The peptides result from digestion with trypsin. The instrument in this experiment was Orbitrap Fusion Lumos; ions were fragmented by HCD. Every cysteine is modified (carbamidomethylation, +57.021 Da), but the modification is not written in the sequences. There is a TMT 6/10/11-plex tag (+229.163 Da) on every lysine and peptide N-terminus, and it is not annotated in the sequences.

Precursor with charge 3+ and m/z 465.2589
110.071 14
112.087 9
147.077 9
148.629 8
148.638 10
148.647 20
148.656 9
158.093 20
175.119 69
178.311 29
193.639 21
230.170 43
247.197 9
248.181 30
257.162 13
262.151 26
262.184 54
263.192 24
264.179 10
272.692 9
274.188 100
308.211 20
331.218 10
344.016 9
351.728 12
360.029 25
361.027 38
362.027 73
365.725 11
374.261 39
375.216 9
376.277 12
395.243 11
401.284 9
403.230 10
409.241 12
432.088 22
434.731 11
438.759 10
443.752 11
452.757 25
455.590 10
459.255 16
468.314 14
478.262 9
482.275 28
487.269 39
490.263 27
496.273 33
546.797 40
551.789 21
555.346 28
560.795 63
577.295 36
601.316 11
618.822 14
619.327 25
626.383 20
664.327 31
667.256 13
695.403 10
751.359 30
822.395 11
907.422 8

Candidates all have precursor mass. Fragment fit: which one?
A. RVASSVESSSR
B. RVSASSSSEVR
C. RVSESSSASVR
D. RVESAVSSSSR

The answer is B, RVSASSSSEVR.

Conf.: confident, 99%
Fragment assignments: Imm-R-17 = 112.087, y1-17 = 158.093, y1 = 175.119, b1^2+ = 193.639, whole tag = 230.170, y2-17 = 257.162, y2 = 274.188, b5^2+ = 365.725, y3 = 403.230, b6^2+ = 409.241, b7-18^2+ = 443.752, b7^2+ = 452.757, precursor-18^3+ = 459.255, b2-17 = 468.314, b8-18^2+ = 487.269, y4 = 490.263, b8^2+ = 496.273, b9-18^2+ = 551.789, b3-17 = 555.346, b9^2+ = 560.795, y5 = 577.295, b4-17 = 626.383, y6 = 664.327, y7 = 751.359, y8 = 822.395